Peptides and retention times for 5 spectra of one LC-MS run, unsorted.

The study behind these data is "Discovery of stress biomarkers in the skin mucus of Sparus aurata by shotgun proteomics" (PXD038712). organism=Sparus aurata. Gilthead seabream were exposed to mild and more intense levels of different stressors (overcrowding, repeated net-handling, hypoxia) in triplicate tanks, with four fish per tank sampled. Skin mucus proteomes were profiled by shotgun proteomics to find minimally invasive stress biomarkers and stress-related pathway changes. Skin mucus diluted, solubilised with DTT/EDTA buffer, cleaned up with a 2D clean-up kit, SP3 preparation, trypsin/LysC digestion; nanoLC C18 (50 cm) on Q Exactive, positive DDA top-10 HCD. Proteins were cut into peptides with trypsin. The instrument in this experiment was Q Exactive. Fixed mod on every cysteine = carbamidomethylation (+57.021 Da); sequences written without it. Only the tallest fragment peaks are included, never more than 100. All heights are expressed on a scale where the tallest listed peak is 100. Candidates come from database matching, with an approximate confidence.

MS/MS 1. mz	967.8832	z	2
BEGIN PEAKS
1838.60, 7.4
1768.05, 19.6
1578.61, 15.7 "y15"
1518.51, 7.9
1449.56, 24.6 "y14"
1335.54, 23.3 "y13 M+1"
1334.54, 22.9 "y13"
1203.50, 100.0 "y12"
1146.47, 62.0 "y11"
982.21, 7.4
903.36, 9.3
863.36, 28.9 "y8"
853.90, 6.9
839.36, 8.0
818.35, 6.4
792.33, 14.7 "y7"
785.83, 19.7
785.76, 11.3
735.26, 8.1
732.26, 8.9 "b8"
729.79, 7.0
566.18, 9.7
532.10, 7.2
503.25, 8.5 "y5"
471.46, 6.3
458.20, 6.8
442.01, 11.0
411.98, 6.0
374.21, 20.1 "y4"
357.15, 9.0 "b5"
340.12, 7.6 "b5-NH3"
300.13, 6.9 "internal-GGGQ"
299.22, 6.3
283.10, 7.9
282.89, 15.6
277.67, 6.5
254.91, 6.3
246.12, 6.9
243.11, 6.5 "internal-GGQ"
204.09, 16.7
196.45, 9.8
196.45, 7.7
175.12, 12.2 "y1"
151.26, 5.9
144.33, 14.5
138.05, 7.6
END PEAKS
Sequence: GGGGQEDMGPGEACEEGAAR
ID confidence: confident, 99%
Also possible: none
Elution time: 31.6 minutes

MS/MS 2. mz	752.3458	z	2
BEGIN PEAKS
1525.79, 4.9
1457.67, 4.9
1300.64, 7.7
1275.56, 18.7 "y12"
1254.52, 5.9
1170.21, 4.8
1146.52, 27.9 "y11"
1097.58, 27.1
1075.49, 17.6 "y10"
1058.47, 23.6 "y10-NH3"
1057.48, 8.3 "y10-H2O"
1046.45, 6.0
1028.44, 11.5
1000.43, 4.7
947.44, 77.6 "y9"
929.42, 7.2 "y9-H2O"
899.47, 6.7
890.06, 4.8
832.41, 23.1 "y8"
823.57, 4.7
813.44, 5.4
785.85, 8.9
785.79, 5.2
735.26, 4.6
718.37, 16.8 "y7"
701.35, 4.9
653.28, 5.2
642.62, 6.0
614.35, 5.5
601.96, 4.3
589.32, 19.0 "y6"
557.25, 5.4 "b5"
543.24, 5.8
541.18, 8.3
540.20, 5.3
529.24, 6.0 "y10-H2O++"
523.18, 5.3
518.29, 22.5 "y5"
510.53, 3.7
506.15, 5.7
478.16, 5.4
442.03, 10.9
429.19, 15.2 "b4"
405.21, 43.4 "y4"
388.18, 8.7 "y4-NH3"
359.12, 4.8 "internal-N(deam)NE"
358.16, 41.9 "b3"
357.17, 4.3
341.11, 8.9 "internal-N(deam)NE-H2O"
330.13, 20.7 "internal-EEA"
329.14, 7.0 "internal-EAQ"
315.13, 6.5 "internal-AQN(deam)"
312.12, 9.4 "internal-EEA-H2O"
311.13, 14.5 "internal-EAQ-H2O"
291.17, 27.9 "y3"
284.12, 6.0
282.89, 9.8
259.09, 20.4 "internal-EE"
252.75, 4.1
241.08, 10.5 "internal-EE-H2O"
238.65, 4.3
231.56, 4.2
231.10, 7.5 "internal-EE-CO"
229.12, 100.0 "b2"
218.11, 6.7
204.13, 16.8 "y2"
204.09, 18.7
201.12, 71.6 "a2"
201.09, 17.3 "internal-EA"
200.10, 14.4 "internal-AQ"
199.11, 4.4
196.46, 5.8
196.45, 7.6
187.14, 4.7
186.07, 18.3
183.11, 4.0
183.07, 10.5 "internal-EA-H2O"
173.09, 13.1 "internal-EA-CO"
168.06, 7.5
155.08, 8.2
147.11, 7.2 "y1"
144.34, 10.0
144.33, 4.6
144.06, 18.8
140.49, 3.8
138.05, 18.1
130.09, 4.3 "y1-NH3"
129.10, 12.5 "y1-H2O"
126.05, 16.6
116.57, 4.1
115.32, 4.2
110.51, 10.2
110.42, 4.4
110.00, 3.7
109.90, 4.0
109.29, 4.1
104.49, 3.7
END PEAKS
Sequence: VEEAQN(deam)NEALNSGK
ID confidence: fairly confident, 95%
Also possible: none
Elution time: 22.7 minutes

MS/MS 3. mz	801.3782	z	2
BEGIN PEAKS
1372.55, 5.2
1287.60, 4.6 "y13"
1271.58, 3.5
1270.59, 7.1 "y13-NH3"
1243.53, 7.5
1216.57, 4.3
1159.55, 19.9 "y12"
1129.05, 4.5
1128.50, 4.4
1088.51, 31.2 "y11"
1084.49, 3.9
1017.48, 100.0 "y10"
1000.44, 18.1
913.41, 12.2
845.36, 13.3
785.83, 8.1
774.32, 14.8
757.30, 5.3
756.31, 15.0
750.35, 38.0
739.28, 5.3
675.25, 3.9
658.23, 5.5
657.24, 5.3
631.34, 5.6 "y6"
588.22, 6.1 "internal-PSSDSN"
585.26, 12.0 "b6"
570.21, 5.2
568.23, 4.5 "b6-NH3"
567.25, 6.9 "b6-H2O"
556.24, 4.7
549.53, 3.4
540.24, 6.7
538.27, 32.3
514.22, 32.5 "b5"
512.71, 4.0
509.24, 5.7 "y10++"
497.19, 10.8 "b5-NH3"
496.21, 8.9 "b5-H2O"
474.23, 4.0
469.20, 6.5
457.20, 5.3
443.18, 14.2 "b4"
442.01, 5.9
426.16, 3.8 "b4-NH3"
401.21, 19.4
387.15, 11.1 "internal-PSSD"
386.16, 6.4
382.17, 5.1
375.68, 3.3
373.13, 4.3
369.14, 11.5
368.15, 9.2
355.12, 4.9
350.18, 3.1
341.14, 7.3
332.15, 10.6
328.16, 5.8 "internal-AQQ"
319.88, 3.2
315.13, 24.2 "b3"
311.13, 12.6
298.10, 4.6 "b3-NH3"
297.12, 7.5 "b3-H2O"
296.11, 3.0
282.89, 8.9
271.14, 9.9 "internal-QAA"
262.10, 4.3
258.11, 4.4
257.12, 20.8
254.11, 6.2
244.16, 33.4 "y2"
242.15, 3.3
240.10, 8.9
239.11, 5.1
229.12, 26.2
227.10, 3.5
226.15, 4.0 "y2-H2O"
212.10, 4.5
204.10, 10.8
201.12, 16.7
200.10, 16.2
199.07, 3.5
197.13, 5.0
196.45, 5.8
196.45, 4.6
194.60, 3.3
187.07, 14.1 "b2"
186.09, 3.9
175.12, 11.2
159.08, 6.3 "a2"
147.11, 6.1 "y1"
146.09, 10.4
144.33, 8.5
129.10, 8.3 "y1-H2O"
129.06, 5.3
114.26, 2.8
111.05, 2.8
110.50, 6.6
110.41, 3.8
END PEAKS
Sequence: DAQQAAPSSDSNSVPK
ID confidence: confident, 99%
Also possible: none
Elution time: 22.9 minutes

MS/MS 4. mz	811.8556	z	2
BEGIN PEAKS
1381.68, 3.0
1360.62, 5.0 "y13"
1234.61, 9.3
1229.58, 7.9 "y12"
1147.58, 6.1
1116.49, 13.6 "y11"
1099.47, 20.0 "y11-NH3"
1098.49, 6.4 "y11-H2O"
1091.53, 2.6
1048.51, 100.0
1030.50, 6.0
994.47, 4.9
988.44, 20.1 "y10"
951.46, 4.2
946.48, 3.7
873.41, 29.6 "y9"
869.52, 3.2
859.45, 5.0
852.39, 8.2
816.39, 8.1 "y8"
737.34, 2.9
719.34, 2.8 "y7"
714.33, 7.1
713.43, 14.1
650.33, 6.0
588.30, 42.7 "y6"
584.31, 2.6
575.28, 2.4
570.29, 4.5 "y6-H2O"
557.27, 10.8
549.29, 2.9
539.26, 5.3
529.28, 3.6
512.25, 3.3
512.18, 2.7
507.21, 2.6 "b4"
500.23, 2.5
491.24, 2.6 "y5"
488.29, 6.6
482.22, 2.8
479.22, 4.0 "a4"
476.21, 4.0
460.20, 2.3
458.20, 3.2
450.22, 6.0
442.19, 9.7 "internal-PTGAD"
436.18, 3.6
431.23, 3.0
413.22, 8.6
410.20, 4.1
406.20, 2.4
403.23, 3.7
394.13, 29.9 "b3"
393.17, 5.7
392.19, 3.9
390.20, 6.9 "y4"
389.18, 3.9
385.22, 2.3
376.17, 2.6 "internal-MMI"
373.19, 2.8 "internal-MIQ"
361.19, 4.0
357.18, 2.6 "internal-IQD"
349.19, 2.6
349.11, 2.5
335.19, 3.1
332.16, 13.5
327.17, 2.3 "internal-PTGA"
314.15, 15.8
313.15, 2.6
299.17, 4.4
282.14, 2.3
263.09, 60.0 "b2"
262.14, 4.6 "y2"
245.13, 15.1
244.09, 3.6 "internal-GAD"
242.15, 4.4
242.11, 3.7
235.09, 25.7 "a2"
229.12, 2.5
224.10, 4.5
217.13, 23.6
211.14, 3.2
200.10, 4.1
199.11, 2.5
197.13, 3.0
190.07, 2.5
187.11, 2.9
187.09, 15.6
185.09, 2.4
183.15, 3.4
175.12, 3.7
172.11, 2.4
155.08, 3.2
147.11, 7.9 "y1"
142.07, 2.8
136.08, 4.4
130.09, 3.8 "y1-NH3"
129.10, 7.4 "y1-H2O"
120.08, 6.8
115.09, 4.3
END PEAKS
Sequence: MMMIQDGPMPTGADK
ID confidence: confident, 99%
Also possible: none
Elution time: 85.4 minutes

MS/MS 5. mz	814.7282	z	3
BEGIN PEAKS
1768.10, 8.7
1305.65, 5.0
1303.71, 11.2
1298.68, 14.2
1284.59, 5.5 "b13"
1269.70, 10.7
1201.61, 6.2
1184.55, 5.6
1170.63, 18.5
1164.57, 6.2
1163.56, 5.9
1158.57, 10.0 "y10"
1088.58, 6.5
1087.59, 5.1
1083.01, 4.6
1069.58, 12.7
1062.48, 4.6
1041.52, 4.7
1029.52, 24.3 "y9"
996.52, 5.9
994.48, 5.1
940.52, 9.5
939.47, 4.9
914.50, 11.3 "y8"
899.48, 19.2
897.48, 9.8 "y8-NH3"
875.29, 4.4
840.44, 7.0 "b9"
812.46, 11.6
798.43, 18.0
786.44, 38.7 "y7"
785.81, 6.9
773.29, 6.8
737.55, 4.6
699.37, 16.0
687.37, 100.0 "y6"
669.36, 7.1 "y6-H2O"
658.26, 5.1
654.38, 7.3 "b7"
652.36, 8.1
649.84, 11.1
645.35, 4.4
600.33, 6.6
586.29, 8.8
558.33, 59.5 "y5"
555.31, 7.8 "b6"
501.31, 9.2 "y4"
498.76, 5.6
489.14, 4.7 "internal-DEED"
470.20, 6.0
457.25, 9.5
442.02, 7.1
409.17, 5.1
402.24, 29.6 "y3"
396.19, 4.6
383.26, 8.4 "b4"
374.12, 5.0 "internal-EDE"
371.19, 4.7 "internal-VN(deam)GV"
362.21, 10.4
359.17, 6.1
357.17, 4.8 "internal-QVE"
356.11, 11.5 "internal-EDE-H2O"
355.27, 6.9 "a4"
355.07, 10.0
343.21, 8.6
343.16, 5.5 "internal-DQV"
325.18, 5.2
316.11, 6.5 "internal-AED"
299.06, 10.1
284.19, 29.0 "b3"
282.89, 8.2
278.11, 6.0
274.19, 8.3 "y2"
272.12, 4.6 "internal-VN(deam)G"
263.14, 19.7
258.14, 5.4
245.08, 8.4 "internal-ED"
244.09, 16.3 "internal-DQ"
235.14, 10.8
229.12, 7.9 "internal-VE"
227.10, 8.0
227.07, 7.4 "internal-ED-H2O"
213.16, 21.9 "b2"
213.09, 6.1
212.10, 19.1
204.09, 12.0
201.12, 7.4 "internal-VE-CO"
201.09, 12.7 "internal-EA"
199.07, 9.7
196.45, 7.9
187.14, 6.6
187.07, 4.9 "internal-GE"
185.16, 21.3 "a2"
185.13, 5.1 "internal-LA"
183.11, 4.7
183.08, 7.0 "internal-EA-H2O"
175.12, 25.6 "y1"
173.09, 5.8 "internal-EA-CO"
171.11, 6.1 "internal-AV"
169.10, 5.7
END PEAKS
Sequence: VLAVN(deam)GVGEAEDEEDQVEGVQVR
ID confidence: fairly confident, 95%
Also possible: none
Elution time: 99.5 minutes